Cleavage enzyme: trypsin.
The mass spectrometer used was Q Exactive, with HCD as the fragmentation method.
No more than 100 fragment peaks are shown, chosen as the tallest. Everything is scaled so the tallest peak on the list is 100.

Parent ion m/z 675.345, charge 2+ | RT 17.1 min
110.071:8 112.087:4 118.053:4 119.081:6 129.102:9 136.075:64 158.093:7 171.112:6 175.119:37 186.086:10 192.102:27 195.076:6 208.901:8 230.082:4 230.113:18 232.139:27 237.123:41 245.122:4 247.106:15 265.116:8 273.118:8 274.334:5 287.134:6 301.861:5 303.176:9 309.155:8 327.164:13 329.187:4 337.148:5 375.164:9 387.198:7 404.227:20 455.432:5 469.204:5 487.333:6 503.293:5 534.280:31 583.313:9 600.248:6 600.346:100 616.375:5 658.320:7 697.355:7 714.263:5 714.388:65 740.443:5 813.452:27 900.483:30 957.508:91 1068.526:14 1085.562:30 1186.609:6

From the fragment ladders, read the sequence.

Precursor at m/z 675.345 and 2+, hence neutral mass 1348.675 Da.

The y ladder begins at 19.018 (water plus a proton) and is read from the C-terminus:
y1 175.119: +156.101 = R
y2 303.176: +128.057 = Q
y3 404.227: +101.051 = T
y4 503.293: +99.066 = V
y5 600.346: +97.053 = P
y6 714.388: +114.042 = N
y7 813.452: +99.064 = V
y8 900.483: +87.031 = S
y9 957.508: +57.025 = G
y10 1085.562: +128.054 = Q
y11 1186.609: +101.047 = T
Gap from the last y ion to MH+: 163.07 = Y

Peptide matched to the spectrum: YTQGSVNPVTQR, computed mass 1348.674 Da.

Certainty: very strong, 99%
Fragment ions: {"112.09": "immonium R-NH3", "136.08": "immonium Y", "158.09": "y1-NH3", "175.12": "y1", "186.09": "internal QG", "230.11": "internal TQ", "237.12": "a2", "247.11": "b2-H2O", "265.12": "b2", "273.12": "internal QGS", "287.13": "internal TQG", "303.18": "y2", "375.16": "b3-H2O", "387.20": "y3-NH3", "404.23": "y3", "503.29": "y4", "534.28": "y10-H2O^2+", "583.31": "y5-NH3", "600.35": "y5", "697.36": "y6-NH3", "714.39": "y6", "813.45": "y7", "900.48": "y8", "957.51": "y9", "1068.53": "y10-NH3", "1085.56": "y10", "1186.61": "y11"}